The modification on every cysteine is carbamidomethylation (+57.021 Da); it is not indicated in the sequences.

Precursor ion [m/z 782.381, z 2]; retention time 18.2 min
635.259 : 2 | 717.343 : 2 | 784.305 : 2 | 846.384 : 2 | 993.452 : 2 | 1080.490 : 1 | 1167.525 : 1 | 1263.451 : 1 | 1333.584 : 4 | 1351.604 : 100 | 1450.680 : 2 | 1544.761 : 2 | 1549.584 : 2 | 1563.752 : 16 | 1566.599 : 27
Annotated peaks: 717.343 y7, 846.384 y8, 993.452 y9, 1080.490 y10, 1167.525 y11, 1351.604 y13, 1450.680 y14, 1333.584 y13-H2O, 1563.752 precursor, 635.259 internal PSSSFE
Shortlist: {"LVPSSSFEGAENQAK": "high, 99%"}
Mods: none
Monoisotopic mass: 1562.7577 Da
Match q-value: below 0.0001
Species: Periconia digitata
Residues whose order the peaks leave open: P3-S4, G9-K15

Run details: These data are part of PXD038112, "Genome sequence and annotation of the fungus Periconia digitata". organism=Periconia digitata. Experimental condition: strain: Y3 (CNCM I-4278); material: mycelium. Proteins were cut into peptides with trypsin. Source instrument: timsTOF Pro.